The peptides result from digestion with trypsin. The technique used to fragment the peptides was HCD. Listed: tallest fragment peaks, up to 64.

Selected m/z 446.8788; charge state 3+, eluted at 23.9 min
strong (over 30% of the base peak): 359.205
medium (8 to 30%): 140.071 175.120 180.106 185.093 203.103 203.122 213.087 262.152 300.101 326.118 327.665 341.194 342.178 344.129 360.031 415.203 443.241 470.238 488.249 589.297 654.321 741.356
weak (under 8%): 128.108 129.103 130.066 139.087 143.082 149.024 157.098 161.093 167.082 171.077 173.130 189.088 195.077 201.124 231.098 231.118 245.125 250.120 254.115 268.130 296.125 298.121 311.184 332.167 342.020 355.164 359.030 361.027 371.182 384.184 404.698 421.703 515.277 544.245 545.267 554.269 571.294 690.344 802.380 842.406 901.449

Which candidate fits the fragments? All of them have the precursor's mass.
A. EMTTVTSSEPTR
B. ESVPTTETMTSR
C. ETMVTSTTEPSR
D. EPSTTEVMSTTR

(C)
Series b and y, matched ions: 2 for A, 2 for B, 8 for C and 1 for D.

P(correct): 99%
Identified fragments:
internal PS-CO	157.10
internal TS-CO	161.09
internal PS-H2O	167.08
internal TS-H2O	171.08
internal VT-CO	173.13
y1	175.12
y3^2	180.11
internal PS	185.09
internal TS	189.09
internal VT	201.12
a2	203.10
internal MV-CO	203.12
b2-H2O	213.09
b2	231.10
internal MV	231.12
y2-NH3	245.13
y2	262.15
internal TMV	332.17
y3-H2O	341.19
y3-NH3	342.18
b3-H2O	344.13
y3	359.21
y4-H2O	470.24
y4	488.25
b5-H2O	544.25
y5	589.30
y6	690.34